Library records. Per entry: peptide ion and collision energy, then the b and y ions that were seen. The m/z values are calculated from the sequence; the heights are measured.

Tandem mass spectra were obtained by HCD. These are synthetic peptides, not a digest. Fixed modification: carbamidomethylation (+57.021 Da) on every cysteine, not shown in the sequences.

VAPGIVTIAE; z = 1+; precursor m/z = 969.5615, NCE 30
-----
171.113; 20 = b2+,
219.098; 100 = y2+,
268.166; 1000 = b3+,
325.187; 200 = b4+,
332.182; 30 = y3+,
433.229; 90 = y4+,
438.271; 600 = b5+,
532.298; 20 = y5+,
537.340; 320 = b6+,
638.387; 180 = b7+,
751.471; 110 = b8+,
799.456; 450 = y8+,
822.508; 50 = b9+,
870.493; 20 = y9+
-----

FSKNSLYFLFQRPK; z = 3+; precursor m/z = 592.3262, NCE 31
-----
147.113; 40 = y1+,
235.108; 60 = b2+,
244.166; 90 = y2+,
264.666; 20 = y4++,
338.200; 210 = y5++,
363.203; 30 = b3+,
394.742; 160 = y6++,
400.267; 120 = y3+,
420.716; 50 = b7++,
468.277; 140 = y7++,
477.246; 40 = b4+,
494.250; 50 = b8++,
528.325; 430 = y4+,
549.808; 100 = y8++,
550.792; 20 = b9++,
564.278; 60 = b5+,
624.327; 10 = b10++,
649.866; 70 = y10++,
675.394; 1000 = y5+,
677.362; 210 = b6+,
706.888; 200 = y11++,
766.406; 20 = b12++,
770.935; 190 = y12++,
788.478; 510 = y6+,
814.451; 200 = y13++,
840.425; 260 = b7+,
935.546; 280 = y7+,
987.493; 160 = b8+,
1098.609; 90 = y8+,
1100.578; 50 = b9+,
1298.726; 10 = y10+
-----

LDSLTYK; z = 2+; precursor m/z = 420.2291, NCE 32
-----
147.113; 490 = y1+,
229.118; 320 = b2+,
310.176; 600 = y2+,
316.150; 130 = b3+,
411.224; 500 = y3+,
524.308; 100 = y4+,
611.340; 730 = y5+,
726.367; 1000 = y6+
-----

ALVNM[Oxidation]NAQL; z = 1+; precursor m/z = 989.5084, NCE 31
-----
185.128; 411 = b2+,
284.197; 196 = b3+,
331.198; 179 = y3+,
398.240; 339 = b4+,
545.275; 768 = b5+,
592.276; 303 = y5+,
659.318; 286 = b6+,
706.319; 464 = y6+,
730.355; 1000 = b7+
-----

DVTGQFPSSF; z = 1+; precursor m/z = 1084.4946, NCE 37
-----
166.086; 417 = y1+,
215.103; 833 = b2+,
253.118; 633 = y2+,
316.150; 650 = b3+,
340.150; 250 = y3+,
373.172; 150 = b4+,
437.203; 1000 = y4+,
501.230; 150 = b5+,
584.271; 217 = y5+,
648.299; 83 = b6+
-----

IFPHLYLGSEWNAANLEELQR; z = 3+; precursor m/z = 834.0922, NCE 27
-----
175.119; 150 = y1+,
261.160; 130 = b2+,
303.178; 170 = y2+,
394.219; 20 = y6++,
416.262; 180 = y3+,
451.241; 30 = y7++,
486.759; 20 = y8++,
495.271; 50 = b4+,
522.278; 30 = y9++,
545.304; 350 = y4+,
579.299; 70 = y10++,
608.355; 120 = b5+,
672.339; 160 = y11++,
674.347; 870 = y5+,
729.364; 250 = b12++,
764.883; 420 = b13++,
771.419; 190 = b6+,
787.431; 480 = y6+,
800.401; 100 = b14++,
857.423; 100 = b15++,
884.503; 260 = b7+,
901.474; 1000 = y7+,
913.965; 110 = b16++,
941.524; 90 = b8+,
972.511; 960 = y8+,
978.486; 20 = b17++,
1028.556; 100 = b9+,
1043.007; 20 = b18++,
1043.548; 450 = y9+,
1120.558; 30 = y19++,
1157.599; 740 = b10+,
1343.678; 150 = b11+,
1457.721; 40 = b12+,
1528.758; 40 = b13+,
1599.795; 30 = b14+
-----

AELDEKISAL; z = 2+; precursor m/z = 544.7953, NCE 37
-----
132.102; 340 = y1+,
201.087; 1000 = b2+,
203.139; 140 = y2+,
290.171; 40 = y3+,
314.171; 40 = b3+,
403.255; 30 = y4+,
429.198; 40 = b4+,
509.277; 60 = y9++,
531.350; 120 = y5+,
558.241; 40 = b5+,
660.393; 120 = y6+,
775.420; 170 = y7+,
799.420; 50 = b7+,
886.452; 30 = b8+,
888.504; 70 = y8+,
957.489; 20 = b9+
-----

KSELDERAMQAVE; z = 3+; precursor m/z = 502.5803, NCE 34
-----
148.060; 1000 = y1+,
216.134; 30 = b2+,
247.129; 120 = y2+,
345.177; 20 = b3+,
429.719; 20 = b7++,
458.261; 20 = b4+,
465.238; 70 = b8++,
530.758; 310 = b9++,
573.288; 50 = b5+,
577.265; 20 = y5+,
581.282; 50 = y10++,
594.788; 680 = b10++,
630.306; 780 = b11++,
679.840; 60 = b12++,
1259.605; 30 = b11+
-----

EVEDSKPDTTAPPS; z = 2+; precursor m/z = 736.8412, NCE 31
-----
203.103; 240 = y2+,
229.118; 30 = b2+,
300.155; 1000 = y3+,
371.193; 20 = y4+,
473.188; 10 = b4+,
560.220; 20 = b5+,
684.320; 20 = b13++,
688.315; 20 = y7+,
785.368; 20 = y8+,
1102.490; 10 = b10+,
1173.527; 110 = b11+,
1244.564; 20 = y12+
-----